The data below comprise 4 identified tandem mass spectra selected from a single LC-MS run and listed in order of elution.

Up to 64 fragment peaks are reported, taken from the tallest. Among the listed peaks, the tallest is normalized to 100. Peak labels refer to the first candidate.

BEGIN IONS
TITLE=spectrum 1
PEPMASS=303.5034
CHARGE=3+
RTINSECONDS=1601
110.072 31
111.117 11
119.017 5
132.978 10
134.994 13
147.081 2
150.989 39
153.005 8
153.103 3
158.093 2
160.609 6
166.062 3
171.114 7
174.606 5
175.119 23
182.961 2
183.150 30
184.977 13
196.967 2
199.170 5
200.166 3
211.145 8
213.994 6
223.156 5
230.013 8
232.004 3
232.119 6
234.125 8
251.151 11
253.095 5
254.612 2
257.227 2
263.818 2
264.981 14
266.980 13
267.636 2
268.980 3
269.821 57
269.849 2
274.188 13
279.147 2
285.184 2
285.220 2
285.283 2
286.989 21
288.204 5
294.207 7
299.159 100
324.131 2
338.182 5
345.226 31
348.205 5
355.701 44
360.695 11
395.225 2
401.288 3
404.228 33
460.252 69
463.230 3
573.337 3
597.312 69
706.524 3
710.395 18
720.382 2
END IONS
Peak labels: y1+ +R at 175.12, y2+ +V at 274.19, y3+ +A at 345.23, y4+ +D at 460.25, y5+ +H at 597.31, y5++ at 299.16, y6+ +L at 710.40, y6++ at 355.70, y7++ +P at 404.23, y7+++ at 269.82, y1-NH3+ at 158.09, y7-H2O++ at 395.23, a2+ at 171.11, int PL-CO at 183.15, int PL at 211.15, int LH-CO at 223.16, int LH at 251.15, int HD at 253.10, int HDA at 324.13, int PLH at 348.21, int PLHD at 463.23, immonium H at 110.07
Likeliest peptide: TPLHDAVR (confident)
Explained intensity: 68%

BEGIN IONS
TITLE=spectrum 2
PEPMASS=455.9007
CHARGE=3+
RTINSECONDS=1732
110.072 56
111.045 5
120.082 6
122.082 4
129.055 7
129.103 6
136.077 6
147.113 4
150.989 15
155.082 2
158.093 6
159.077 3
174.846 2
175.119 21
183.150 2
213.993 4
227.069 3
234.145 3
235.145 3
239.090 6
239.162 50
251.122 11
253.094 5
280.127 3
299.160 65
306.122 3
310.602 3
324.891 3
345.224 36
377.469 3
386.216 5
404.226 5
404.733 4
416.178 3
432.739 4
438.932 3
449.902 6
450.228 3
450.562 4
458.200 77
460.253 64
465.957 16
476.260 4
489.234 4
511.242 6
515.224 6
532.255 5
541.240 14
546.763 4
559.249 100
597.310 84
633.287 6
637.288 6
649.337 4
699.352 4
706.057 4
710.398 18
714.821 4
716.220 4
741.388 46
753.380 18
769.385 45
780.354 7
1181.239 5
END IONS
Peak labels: y1+ +R at 175.12, y3+ +AV at 345.22, y4+ +D at 460.25, y5+ +H at 597.31, y5++ at 299.16, y6+ +L at 710.40, y7++ +P at 404.23, b4+ at 458.20, b5+ +T at 559.25, b5++ at 280.13, b7+ +PL at 769.39, b9++ +HD at 511.24, b10++ +A at 546.76, y1-NH3+ at 158.09, y10-NH3++ at 532.26, b5-H2O+ at 541.24, a7+ at 741.39, parent-H2O+++ at 449.90, parent-NH3+++ at 450.23, int HD at 253.09, immonium H at 110.07, parent-NH3+++ isotope at 450.56
Likeliest peptide: REGDTPLHDAVR (confident)
Explained intensity: 72%

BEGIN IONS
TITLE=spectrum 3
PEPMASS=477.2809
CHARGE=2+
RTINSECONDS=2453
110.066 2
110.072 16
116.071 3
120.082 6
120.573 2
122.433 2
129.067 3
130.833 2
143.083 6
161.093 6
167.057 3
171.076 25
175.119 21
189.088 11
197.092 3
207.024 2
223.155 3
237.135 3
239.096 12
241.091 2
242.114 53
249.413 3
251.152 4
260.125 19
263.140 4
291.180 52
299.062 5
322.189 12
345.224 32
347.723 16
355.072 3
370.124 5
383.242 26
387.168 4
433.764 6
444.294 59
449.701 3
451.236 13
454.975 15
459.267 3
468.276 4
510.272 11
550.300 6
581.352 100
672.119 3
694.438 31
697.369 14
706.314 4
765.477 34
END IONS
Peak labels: y1+ +R at 175.12, y3+ +AV at 345.22, y4+ +V at 444.29, y5+ +H at 581.35, y5++ at 291.18, y6+ +L at 694.44, y6++ at 347.72, y7+ +A at 765.48, y7++ at 383.24, y8++ +T at 433.76, b2+ +ST at 189.09, b3+ +A at 260.13, b5+ +LH at 510.27, b2-H2O+ at 171.08, b3-H2O+ at 242.11, a2+ at 161.09, parent-H2O++ at 468.28, int LH-CO at 223.16, int HV at 237.14, int LH at 251.15, int ALH at 322.19, immonium H at 110.07
Likeliest peptide: STALHVAVR (confident)
Explained intensity: 80%

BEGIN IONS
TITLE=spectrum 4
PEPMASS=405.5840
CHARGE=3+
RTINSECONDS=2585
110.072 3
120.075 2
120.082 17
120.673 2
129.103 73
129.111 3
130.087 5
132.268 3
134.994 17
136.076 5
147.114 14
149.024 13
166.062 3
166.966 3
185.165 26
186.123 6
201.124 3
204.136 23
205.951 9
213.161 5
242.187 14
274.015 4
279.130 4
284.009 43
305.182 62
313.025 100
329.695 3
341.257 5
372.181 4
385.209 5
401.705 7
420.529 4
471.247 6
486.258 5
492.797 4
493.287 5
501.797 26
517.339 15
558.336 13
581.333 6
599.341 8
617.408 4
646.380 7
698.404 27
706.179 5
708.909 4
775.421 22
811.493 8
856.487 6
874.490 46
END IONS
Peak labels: y1+ +K at 147.11, y2+ +G at 204.14, y3+ +T at 305.18, y5+ +LV at 517.34, y6+ +E at 646.38, y7+ +E at 775.42, y8+ +V at 874.49, y9++ +K at 501.80, y10++ +L at 558.34, b2+ +VL at 213.16, b3+ +K at 341.26, b6+ +VEE at 698.40, b7+ +L at 811.49, y1-H2O+ at 129.10, y1-NH3+ at 130.09, y2-H2O+ at 186.12, y8-H2O+ at 856.49, y9-H2O++ at 492.80, y9-NH3++ at 493.29, a2+ at 185.17, int VT at 201.12, int LK at 242.19, int EEL at 372.18, int VEEL at 471.25, int KVEE at 486.26
Likeliest peptide: VLKVEELVTGK (confident)
Explained intensity: 61%

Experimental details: Biological source: Homo sapiens. MS2 fragmentation method: HCD.